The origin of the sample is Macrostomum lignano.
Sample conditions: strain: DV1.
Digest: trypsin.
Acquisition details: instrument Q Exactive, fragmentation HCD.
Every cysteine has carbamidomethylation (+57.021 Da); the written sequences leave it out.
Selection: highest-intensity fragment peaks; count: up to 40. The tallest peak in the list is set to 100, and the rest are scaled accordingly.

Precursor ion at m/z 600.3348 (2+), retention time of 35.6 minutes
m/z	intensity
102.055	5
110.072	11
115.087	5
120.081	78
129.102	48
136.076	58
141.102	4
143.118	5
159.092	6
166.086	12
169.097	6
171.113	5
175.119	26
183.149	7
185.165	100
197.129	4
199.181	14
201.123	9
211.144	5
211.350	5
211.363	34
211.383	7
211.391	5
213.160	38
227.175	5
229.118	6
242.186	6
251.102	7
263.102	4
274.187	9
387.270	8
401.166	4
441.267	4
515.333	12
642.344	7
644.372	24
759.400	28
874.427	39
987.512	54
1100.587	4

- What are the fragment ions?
  - 175.119: y1
- 274.187: y2
- 387.270: y3
- 515.333: y4
- 644.372: y5
- 759.400: y6
- 874.427: y7
- 987.512: y8
- 1100.587: y9
- 213.160: b2
- 441.267: b4
- 185.165: a2
- 199.181: int. LL-CO
- 201.123: int. LD-CO
- 227.175: int. LL
- 229.118: int. LD
- 102.055: immonium E

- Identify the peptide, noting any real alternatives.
    VLLDDEQIVR	firm, 99%

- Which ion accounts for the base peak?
  m/z 185.165 represents a2, namely the first 2 residues (VL), charge 1+, minus CO.

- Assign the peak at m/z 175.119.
  The identity of the m/z 175.119 peak is y1: the last residue (R), charge 1+.

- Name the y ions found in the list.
  y1, y2, y3, y4, y5, y6, y7, y8 and y9.